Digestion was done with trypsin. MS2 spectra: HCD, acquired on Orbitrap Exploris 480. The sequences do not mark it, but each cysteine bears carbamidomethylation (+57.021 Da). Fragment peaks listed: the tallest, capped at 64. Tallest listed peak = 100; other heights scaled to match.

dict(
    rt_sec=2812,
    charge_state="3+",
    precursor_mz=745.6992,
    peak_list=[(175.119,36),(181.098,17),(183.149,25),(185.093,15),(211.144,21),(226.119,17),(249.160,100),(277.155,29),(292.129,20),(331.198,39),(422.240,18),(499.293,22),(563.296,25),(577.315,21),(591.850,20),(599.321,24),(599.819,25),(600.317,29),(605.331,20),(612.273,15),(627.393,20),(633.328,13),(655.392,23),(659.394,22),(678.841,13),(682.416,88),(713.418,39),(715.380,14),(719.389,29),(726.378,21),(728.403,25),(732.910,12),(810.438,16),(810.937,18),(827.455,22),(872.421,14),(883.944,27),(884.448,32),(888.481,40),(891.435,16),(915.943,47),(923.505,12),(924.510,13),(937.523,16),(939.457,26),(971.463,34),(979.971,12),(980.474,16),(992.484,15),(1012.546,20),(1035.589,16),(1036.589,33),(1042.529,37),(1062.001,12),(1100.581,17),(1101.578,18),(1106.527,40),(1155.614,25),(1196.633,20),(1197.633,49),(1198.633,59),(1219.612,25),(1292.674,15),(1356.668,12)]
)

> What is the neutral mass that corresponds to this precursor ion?
2234.076 Da, which is the difference m/z − 1.00728 multiplied by 3.

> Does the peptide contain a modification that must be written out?
Yes, the following: oxidation on M18.

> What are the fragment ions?
y1 +R at 175.12; y5 at 563.30; y7 +GV at 719.39; y9 +GD at 891.44; y10 +T at 992.48; y11 +N at 1106.53; y12 +I at 1219.61; y13 +H at 1356.67; y13 2+ at 678.84; y17 2+ at 872.42; y18 2+ +S at 915.94; y19 2+ +Q at 979.97; b2 +IY at 277.16; y7-CH4SO at 655.39; y11-CH4SO at 1042.53; y12-CH4SO at 1155.61; y13-CH4SO at 1292.67; y18-CH4SO 2+ at 883.94; y19-NH3 2+ at 971.46; a2 at 249.16; y18-CH4SO 2+ iso1 at 884.45; y19 2+ iso1 at 980.47

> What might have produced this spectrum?
IYQSTTNAHINTGDGVGM[+15.9949]ALR (0.99)
Another precursor seems to contribute: LPTSSKPPGAVPSNALTNPAPSK/3 at m/z 744.40, with b2 at 211.14; y3 at 331.20; y10 at 1012.55; b11 at 1035.59; y12 at 1196.63